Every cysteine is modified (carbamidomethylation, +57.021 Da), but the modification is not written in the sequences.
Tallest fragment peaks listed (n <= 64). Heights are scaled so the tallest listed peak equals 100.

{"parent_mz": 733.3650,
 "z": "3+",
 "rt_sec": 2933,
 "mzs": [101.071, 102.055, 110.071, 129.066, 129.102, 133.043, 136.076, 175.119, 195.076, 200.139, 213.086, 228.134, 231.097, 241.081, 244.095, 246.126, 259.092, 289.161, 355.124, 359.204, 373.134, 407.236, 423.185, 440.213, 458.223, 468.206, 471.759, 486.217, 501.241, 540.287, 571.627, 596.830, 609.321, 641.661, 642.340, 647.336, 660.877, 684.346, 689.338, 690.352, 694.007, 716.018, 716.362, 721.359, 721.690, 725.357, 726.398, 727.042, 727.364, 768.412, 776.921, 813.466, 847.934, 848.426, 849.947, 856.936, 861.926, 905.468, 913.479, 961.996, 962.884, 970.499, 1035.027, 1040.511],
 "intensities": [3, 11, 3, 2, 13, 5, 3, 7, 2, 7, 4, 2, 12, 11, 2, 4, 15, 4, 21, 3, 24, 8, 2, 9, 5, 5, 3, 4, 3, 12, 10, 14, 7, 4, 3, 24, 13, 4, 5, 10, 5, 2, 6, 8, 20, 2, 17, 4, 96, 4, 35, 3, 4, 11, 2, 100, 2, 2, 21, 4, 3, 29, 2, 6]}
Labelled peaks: {"a1": 102.06, "imm(H)": 110.07, "imm(C(cam))": 133.04, "y1": 175.12, "internal NI-28": 200.14, "internal NI": 228.13, "a2": 231.10, "b2-18": 241.08, "b2": 259.09, "b3-18": 355.12, "y3": 359.20, "b3": 373.13, "y7^2": 407.24, "a4": 458.22, "b4-18": 468.21, "y8^2": 471.76, "b4": 486.22, "y9^2": 540.29, "y10^2": 596.83, "y15^3": 609.32, "y16^3": 647.34, "y11^2": 660.88, "y17^3": 690.35, "y12^2": 726.40, "precursor-18^3": 727.36, "y13-17^2": 768.41, "y13^2": 776.92, "y7": 813.47, "y14-18^2": 847.93, "y14-17^2": 848.43, "y14^2": 856.94, "y15^2": 913.48, "y16^2": 970.50, "y17^2": 1035.03}
Candidate: EENICTMKLHENIARPSR
Conf.: high
Chemical formula: C90H152N30O30S2 | Bonds covered: 13 of 17 | Measured neutral mass: 2197.073 Da

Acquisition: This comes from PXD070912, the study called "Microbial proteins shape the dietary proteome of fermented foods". Experimental condition: material: tempeh; extract: SDS lysate, S-Trap tryptic peptides. Digest: trypsin. Instrument: Orbitrap Exploris 480 (fragmentation by HCD).